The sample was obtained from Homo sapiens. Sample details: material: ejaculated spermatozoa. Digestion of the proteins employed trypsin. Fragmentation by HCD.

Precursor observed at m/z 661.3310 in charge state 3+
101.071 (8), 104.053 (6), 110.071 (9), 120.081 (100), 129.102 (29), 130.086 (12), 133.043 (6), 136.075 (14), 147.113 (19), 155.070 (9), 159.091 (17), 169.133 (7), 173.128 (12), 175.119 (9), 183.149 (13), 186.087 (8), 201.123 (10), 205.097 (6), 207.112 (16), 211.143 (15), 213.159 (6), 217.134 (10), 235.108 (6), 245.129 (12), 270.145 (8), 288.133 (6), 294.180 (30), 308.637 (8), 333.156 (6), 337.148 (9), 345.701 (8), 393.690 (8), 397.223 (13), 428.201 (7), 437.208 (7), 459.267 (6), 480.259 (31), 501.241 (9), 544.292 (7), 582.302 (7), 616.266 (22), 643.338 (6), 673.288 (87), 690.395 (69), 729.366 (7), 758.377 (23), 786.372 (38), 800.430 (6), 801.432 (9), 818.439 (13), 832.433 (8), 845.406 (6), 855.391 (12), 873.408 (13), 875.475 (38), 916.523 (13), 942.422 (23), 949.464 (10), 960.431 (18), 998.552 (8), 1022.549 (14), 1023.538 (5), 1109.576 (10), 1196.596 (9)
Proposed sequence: RESQDGLSSFGQPLWFK
Reliability: 0.99
Close rivals: none close
Monoisotopic mass: 1980.9694 Da | Share of listed intensity explained: 81% | Precursor neutral mass: 1980.971 Da | Order not shown by the fragments: R1-Q4, G11-Q12, P13-L14
Fragment assignments:
147.113 y1+
294.180 y2+
480.259 y3+
690.395 y5+
345.701 y5++
875.475 y7+
1022.549 y8+
1109.576 y9+
1196.596 y10+
501.241 b4+
616.266 b5+
308.637 b5++
673.288 b6+
337.148 b6++
786.372 b7+
393.690 b7++
873.408 b8+
437.208 b8++
960.431 b9+
129.102 y1-H2O+
130.086 y1-NH3+
801.432 y6-NH3+
855.391 b8-H2O+
428.201 b8-H2O++
942.422 b9-H2O+
758.377 a7+
845.406 a8+
173.128 int LS-CO
183.149 int PL-CO
186.087 int GQ
201.123 int LS
205.097 int FG
207.112 int SF-CO
211.143 int PL
235.108 int SF
333.156 int FGQ
397.223 int PLW
544.292 int PLWF
101.071 imm. Q
120.081 imm. F
159.091 imm. W